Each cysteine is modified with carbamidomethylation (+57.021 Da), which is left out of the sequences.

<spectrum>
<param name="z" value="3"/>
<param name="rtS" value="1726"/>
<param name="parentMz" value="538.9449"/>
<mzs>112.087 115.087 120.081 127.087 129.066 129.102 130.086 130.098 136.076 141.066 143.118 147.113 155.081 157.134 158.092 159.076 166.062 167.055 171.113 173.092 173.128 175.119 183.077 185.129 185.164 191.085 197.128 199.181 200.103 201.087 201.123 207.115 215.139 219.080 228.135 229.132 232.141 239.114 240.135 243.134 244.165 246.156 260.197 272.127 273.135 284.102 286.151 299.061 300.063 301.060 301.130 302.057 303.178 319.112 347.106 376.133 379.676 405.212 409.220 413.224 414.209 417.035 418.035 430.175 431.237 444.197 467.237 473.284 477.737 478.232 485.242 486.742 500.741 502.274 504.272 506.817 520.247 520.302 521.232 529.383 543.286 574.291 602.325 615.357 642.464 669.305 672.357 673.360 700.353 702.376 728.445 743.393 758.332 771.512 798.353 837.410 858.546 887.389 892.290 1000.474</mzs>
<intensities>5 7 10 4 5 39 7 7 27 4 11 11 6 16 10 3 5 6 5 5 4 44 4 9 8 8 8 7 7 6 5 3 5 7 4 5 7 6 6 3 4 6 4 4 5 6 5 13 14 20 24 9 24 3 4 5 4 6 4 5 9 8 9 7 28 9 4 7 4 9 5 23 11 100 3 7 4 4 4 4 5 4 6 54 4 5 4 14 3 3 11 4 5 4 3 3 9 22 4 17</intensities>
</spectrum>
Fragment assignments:
- 502.274: y5
- 615.357: y6
- 175.119: y1
- 431.237: y4
- 136.076: imm(Y)
- 301.130: b2
- 303.178: y3
- 887.389: b7
- 1000.474: b8
- 157.134: int IA-CO
- 728.445: y7
- 500.741: b8^2
- 158.092: y1-NH3
- 185.129: int IA
- 444.197: b7^2
- 414.209: y4-NH3
- 430.175: b3
- 232.141: y2
- 200.103: int AQ
- 201.087: int EA
- 286.151: y3-NH3
- 669.305: b5-H2O
- 173.092: int EA-CO
- 215.139: int EI-CO
- 413.224: y4-H2O
- 129.066: int AG
- 273.135: a2
- 112.087: imm(R-NH3)
- 183.077: int EA-H2O
- 379.676: b6^2
- 243.134: int EI
Top candidate: YHEKEAEIIAQAGR, 99%
Molecular formula: C70H111N21O23
Calculated mass: 1613.8162 Da
Backbone bonds with an ion: 10 of 13
Residues the ladder does not order: Y1-H2, K4-A6

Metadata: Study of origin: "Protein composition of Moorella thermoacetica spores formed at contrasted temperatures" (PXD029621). The sample is from Moorella thermoacetica ATCC 39073. Conditions of this sample: strain: ATCC 39073; material: spores; treatment: sporulation at 55 °C; medium: meat liver agar; extract: total spore protein extract. Digested with trypsin. The instrument in this experiment was Exactive Plus; ions were fragmented by HCD.